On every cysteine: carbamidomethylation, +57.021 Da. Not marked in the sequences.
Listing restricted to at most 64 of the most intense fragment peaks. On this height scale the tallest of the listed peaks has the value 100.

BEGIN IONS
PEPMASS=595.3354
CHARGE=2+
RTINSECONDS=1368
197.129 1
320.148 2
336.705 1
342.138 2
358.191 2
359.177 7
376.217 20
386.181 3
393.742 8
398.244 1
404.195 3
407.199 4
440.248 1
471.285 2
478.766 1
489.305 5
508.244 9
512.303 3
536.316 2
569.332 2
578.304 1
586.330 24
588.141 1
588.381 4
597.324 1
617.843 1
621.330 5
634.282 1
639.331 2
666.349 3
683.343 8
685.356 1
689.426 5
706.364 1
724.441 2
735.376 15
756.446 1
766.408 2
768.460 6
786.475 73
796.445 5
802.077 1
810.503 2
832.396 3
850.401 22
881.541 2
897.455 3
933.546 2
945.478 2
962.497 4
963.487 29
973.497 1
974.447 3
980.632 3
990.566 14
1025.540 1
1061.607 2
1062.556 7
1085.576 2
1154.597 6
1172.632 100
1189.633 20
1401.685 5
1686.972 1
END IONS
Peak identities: 786.475 y7+, 586.330 p-H2O++, 376.217 y3+, 990.566 y9+, 393.742 y7++, 768.460 y7-H2O+, 796.445 b8-H2O+, 489.305 y4+, 689.426 y6+, 588.381 y5+, 404.195 b4+, 386.181 b4-H2O+, 1061.607 y10+, 933.546 y8+, 1025.540 b10-H2O+, 336.705 y6-NH3++
Shortlist:
1. QAGFPTVITQK	almost certain, 99%
Modifications: none; Molecular formula: C54H88N14O16; Backbone bonds with an ion: 8 of 10; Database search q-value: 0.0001; From protein: Uncharacterized protein (L914_06392, W2LHF5); Residues: 92-102; Species: Phytophthora nicotianae; Precursor neutral mass: 1188.656 Da
Probably mixed in: QVLDNLTMEK [z=2] - 407.199 y3+, 508.244 y4+, 621.330 y5+, 735.376 y6+, 850.401 y7+, 963.487 y8+, 1062.556 y9+

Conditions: The sample was obtained from Phytophthora nicotianae. The sample: material: zoospore flagella membrane fraction; time: zoospore stage; medium: V8 liquid medium, then 2% water agar for 7 days, zoospores released in water; extract: membrane-enriched (Mem-PER), SDS-PAGE gel band in-gel tryptic digest. The sample was digested using trypsin. The mass spectrometer used for acquisition was timsTOF Pro.